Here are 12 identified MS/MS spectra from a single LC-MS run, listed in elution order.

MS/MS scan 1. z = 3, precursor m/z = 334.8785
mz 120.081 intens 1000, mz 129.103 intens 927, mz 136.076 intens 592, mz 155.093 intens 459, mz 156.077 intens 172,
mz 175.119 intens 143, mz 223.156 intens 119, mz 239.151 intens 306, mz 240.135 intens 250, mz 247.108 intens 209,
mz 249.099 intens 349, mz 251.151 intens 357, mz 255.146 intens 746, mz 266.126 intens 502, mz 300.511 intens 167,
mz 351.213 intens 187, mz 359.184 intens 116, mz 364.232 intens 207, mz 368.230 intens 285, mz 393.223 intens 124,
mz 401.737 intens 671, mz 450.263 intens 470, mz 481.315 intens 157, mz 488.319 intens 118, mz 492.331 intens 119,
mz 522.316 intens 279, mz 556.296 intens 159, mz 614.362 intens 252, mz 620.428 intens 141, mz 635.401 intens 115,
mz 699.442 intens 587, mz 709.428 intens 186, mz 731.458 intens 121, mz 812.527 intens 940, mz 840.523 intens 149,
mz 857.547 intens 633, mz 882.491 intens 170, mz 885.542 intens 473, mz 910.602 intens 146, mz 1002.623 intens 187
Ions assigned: 255.146 is y2 +HV; 368.230 is y3 +L; 481.315 is y4 +I; 266.126 is b2 +HQ; 522.316 is b4 +KK; 635.401 is b5 +I; 885.542 is b7 +LH; 249.099 is b2-NH3; 731.458 is b6-NH3; 857.547 is a7; 1002.623 is precursor; 492.331 is internal-KILH
Peptide matches:
#1 HQKKILHV (99%)

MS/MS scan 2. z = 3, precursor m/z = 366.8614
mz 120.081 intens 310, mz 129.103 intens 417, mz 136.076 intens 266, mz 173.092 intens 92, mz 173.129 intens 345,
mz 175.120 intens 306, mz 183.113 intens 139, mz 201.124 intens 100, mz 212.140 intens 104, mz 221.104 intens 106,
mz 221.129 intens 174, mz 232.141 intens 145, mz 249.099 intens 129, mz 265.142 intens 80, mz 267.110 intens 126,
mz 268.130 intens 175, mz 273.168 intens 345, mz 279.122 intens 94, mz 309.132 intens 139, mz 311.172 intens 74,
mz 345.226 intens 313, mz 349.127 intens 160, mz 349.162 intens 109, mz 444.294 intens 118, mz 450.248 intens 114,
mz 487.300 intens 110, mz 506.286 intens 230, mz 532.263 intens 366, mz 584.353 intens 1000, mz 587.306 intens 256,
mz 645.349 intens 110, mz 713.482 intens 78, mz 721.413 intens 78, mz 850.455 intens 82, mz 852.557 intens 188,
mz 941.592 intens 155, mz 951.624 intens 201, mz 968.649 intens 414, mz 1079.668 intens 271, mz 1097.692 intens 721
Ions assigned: 175.120 is y1 +R; 487.300 is y4 +NVV; 584.353 is y5 +P; 721.413 is y6 +H; 850.455 is y7 +E; 221.129 is a2; 311.172 is internal-PNV; 349.162 is internal-HPN; 120.081 is F immonium
Peptide matches:
#1 TFEHPNVVR (99%)

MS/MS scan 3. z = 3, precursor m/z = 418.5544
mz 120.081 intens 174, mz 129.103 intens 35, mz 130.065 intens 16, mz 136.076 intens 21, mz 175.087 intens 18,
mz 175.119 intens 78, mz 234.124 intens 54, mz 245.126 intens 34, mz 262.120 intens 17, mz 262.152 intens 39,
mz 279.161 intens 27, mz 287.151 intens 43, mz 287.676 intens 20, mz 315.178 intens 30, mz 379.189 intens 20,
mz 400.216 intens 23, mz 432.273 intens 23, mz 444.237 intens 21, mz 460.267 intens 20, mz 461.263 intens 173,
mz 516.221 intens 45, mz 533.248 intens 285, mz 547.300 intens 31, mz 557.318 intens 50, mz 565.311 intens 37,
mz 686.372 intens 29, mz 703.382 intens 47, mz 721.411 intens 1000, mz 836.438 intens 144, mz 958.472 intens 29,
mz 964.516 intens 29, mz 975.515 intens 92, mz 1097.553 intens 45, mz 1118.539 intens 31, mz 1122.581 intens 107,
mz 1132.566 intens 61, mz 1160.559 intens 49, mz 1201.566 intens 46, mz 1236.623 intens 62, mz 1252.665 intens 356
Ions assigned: 175.119 is y1 +R; 262.152 is y2 +S; 287.676 is y5²⁺ +RGV; 721.411 is y6 +F; 836.438 is y7 +D; 262.120 is b2 +NF; 533.248 is b4 +RD; 245.126 is y2-NH3; 557.318 is y5-NH3; 279.161 is y5-NH3²⁺; 975.515 is y8-NH3; 1122.581 is y9-NH3; 516.221 is b4-NH3; 234.124 is a2; 460.267 is internal-FRGV; 120.081 is F immonium
Peptide matches:
#1 NFRDFRGVSR (99%)

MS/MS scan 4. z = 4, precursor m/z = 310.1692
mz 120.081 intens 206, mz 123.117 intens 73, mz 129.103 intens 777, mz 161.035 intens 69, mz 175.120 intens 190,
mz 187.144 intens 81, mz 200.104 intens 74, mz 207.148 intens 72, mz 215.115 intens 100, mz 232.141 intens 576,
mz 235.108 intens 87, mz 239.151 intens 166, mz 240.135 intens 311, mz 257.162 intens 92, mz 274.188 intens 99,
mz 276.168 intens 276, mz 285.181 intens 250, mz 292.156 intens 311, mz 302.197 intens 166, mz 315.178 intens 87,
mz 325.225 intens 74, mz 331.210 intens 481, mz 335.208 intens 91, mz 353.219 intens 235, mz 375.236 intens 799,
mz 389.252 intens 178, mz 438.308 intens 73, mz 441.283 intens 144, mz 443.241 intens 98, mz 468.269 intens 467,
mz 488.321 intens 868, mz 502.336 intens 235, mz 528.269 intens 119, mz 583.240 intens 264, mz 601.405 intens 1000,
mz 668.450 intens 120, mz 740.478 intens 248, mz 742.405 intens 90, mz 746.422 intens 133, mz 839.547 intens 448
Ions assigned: 175.120 is y1 +R; 232.141 is y2 +G; 331.210 is y3 +V; 468.269 is y4 +H; 215.115 is y2-NH3; 235.108 is a2; 120.081 is F immonium
Peptide matches:
#1 DFRHTLHVGR (90%)

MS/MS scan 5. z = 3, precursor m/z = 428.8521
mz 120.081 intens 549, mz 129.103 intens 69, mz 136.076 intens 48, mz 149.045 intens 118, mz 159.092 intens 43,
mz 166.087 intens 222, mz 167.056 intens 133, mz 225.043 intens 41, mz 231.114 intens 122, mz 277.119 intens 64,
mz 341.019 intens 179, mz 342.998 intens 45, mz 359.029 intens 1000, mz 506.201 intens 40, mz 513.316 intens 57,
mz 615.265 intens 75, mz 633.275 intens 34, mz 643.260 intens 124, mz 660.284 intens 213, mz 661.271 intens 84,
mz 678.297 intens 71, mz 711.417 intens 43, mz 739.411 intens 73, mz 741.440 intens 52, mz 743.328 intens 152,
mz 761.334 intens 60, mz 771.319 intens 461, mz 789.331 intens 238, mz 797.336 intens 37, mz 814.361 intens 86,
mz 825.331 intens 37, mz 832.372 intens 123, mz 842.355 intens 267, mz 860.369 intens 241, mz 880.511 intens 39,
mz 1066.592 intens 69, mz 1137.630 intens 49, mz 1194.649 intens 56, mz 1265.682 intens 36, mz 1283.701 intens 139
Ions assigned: 166.087 is y1 +F; 661.271 is b5; 789.331 is b6 +Q; 860.369 is b7 +A; 277.119 is y2-NH3; 506.201 is b4-H2O; 643.260 is b5-H2O; 771.319 is b6-H2O; 842.355 is b7-H2O; 633.275 is a5; 761.334 is a6; 832.372 is a7; 120.081 is F immonium
Peptide matches:
#1 EEQHHQAMQF (99%)

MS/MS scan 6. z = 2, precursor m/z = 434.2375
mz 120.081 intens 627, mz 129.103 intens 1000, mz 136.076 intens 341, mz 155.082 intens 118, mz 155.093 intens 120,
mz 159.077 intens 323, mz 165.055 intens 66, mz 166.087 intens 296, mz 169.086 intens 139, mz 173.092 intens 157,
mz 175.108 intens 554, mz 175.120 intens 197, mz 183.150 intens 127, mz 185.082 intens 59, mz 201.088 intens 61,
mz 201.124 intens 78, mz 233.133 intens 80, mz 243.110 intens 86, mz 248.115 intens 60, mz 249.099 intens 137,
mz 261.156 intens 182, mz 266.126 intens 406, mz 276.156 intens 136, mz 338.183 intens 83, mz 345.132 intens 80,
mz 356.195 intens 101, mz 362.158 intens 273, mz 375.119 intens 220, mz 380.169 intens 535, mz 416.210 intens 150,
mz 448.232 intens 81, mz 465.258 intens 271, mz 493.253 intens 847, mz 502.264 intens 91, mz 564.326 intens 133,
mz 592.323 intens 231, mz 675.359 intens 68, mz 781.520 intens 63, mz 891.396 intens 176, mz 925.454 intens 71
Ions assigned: 175.108 is y2 +GV; 276.156 is y3 +T; 266.126 is b2 +HQ; 380.169 is b3 +N; 493.253 is b4 +L; 592.323 is b5 +V; 248.115 is b2-H2O; 249.099 is b2-NH3; 362.158 is b3-H2O; 675.359 is b6-H2O; 338.183 is b6-H2O²⁺; 465.258 is a4; 564.326 is a5; 356.195 is internal-QNL
Peptide matches:
#1 HQNLVTGV (99%)

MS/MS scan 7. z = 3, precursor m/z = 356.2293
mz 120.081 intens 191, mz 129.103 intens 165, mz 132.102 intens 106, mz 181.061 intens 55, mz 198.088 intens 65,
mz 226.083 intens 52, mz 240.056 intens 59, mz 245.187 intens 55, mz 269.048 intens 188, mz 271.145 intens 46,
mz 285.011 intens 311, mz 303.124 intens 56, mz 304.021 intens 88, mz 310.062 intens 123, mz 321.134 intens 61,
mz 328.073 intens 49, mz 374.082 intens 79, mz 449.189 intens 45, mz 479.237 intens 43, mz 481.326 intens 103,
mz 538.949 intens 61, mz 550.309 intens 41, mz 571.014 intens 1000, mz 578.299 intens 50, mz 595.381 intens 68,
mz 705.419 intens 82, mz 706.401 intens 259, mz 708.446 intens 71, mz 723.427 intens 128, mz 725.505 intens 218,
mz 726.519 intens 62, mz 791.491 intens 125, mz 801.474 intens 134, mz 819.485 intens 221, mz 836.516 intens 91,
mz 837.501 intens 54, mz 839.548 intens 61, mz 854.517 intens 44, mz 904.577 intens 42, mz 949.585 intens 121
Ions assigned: 132.102 is y1 +I; 245.187 is y2 +L; 725.505 is y6; 839.548 is y7 +N; 578.299 is b5-NH3
Peptide matches:
#1 VQNPRVKLI (90%)

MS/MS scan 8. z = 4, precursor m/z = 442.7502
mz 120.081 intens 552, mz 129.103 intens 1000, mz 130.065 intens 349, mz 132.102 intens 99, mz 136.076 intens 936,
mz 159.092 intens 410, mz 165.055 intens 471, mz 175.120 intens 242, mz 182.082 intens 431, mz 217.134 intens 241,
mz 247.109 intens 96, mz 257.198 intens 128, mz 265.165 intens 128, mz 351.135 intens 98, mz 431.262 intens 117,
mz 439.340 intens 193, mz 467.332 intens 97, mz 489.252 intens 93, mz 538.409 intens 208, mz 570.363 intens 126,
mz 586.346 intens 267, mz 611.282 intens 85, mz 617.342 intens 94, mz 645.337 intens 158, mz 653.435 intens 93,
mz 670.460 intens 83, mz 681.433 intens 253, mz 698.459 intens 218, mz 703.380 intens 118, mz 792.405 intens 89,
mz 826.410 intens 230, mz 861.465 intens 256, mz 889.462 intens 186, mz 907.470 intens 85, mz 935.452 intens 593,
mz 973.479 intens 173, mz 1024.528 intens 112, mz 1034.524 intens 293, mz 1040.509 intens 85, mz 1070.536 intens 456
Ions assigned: 182.082 is y1 +Y; 611.282 is y4 +KDW; 826.410 is y6 +SK; 973.479 is y7 +F; 1070.536 is y8 +P; 257.198 is b2 +KK; 129.103 is b2²⁺; 698.459 is b6; 467.332 is b4-NH3; 681.433 is b6-NH3; 670.460 is a6; 703.380 is internal-PFSKKD; 120.081 is F immonium; 136.076 is Y immonium; 159.092 is W immonium
Peptide matches:
#1 KKKVVDPFSKKDWY (90%)

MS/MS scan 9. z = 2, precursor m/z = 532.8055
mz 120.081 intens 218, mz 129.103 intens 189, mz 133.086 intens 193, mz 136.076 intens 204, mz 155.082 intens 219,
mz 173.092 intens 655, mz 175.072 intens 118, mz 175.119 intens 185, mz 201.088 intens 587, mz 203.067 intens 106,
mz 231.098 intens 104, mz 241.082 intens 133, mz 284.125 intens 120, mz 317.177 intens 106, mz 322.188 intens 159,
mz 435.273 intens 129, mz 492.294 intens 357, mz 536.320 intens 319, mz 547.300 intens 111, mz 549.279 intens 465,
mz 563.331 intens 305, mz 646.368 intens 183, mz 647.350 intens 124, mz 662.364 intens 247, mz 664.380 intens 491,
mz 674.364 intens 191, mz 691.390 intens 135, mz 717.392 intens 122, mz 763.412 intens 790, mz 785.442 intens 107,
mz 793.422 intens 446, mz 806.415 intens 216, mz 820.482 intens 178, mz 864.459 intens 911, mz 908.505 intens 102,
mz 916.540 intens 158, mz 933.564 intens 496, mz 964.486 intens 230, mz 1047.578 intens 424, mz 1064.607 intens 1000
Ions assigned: 908.505 is y7; 547.300 is b4; 646.368 is b5 +V; 763.412 is y6-NH3; 785.442 is b6-NH3; 1064.607 is precursor; 136.076 is Y immonium
Peptide matches:
#1 RQYVVRLM (90%)

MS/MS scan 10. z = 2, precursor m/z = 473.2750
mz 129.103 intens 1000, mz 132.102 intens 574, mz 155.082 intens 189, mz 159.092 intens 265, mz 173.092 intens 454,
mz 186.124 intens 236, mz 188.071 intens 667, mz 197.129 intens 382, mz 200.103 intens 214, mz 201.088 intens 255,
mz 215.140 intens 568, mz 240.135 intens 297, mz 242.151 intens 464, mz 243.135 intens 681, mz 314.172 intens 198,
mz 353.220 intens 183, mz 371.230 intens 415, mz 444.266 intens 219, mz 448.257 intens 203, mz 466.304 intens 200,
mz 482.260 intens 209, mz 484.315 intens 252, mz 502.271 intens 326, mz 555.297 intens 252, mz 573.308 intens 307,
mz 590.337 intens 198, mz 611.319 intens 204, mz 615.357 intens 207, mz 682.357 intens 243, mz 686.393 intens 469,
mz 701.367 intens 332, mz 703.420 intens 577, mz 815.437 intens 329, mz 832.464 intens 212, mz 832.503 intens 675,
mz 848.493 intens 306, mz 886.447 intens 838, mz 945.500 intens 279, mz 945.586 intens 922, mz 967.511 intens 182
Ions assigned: 132.102 is y1 +I; 703.420 is y6; 832.464 is y7 +E; 243.135 is b2 +IE; 371.230 is b3 +K; 484.315 is b4 +I; 615.357 is b5 +M; 686.393 is b6 +A; 242.151 is y2-H2O; 314.172 is y3-NH3; 815.437 is y7-NH3; 353.220 is b3-H2O; 466.304 is b4-H2O; 215.140 is a2; 444.266 is internal-KIMA; 502.271 is internal-EKIM
Peptide matches:
#1 IEKIMAQI (99%)

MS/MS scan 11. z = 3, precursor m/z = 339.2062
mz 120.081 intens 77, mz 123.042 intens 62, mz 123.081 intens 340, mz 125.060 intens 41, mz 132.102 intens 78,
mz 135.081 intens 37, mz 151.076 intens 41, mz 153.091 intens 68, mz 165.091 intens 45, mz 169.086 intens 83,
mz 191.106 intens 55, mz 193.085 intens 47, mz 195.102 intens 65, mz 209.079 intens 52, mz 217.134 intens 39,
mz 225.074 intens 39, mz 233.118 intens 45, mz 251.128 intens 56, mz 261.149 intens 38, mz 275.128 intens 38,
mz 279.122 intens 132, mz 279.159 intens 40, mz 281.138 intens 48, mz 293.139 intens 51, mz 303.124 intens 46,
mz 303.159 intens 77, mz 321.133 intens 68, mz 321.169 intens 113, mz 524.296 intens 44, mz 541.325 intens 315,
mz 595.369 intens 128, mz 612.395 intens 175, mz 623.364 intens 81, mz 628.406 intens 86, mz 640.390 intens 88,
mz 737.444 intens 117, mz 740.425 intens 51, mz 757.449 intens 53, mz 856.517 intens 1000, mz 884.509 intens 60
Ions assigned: 132.102 is y1 +I; 541.325 is b4; 640.390 is b5 +V; 737.444 is b6 +P; 884.509 is b7 +F; 524.296 is b4-NH3; 623.364 is b5-NH3; 612.395 is a5; 856.517 is a7; 120.081 is F immonium
Peptide matches:
#1 VERRVPFI (98%)

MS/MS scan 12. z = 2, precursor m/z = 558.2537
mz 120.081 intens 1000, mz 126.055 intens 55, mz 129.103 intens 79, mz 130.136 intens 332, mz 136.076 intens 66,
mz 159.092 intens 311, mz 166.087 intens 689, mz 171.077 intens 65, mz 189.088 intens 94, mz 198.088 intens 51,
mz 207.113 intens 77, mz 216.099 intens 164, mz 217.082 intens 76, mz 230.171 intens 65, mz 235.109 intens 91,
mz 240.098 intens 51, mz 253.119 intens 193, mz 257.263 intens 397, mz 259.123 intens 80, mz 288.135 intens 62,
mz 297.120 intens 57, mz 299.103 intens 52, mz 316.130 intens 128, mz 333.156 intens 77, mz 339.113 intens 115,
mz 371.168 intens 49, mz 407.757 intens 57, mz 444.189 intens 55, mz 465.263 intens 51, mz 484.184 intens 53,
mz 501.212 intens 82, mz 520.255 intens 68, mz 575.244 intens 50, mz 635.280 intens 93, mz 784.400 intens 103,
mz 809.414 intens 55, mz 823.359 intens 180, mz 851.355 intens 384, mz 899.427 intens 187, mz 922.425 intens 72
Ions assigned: 166.087 is y1 +F; 784.400 is y6; 899.427 is y7 +D; 217.082 is b2 +SE; 575.244 is b5 +DSR; 851.355 is b7 +FE; 189.088 is a2; 823.359 is a7; 520.255 is internal-SRFE; 120.081 is F immonium
Peptide matches:
#1 SEDSRFEVF (99%)

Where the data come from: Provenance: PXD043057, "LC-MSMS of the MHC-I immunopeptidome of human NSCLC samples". Sample origin: Homo sapiens. Conditions of this sample: material: lung tumor tissue; clinical group: non-small cell lung carcinoma; extract: MHC class I immunoprecipitation (W6/32), eluted peptides. Protease: none. Mass spectrometer used: orbitrap.